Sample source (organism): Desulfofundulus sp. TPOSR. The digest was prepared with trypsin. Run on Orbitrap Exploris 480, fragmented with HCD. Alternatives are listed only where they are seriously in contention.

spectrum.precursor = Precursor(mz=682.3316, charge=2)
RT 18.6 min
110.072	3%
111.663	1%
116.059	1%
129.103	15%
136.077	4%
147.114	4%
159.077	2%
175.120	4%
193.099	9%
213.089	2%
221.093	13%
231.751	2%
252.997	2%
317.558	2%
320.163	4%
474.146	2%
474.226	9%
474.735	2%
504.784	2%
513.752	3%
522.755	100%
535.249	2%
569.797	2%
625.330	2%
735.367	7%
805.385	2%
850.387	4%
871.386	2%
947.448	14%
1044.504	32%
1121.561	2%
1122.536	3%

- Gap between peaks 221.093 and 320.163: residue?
  Peak-to-peak difference 99.070; matches valine (V), residue mass 99.068.

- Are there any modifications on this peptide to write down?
  The answer is no.

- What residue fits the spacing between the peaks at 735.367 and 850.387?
  Gap of 115.020 observed, consistent with residue mass 115.027 for aspartate (D).

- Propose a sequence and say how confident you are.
  GYVPPDSISGTDR - very high, 99%

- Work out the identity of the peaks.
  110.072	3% ?
111.663	1% ?
116.059	1% ?
129.103	15% ?
136.077	4% imm. Y
147.114	4% ?
159.077	2% int(GT)
175.120	4% y1
193.099	9% a2
213.089	2% int(PD)
221.093	13% b2
231.751	2% ?
252.997	2% ?
317.558	2% ?
320.163	4% b3
474.146	2% ?
474.226	9% y9^2
474.735	2% ?
504.784	2% ?
513.752	3% y10-H2O^2
522.755	100% y10^2
535.249	2% y5
569.797	2% ?
625.330	2% ?
735.367	7% y7
805.385	2% ?
850.387	4% y8
871.386	2% ?
947.448	14% y9
1044.504	32% y10
1121.561	2% ?
1122.536	3% ?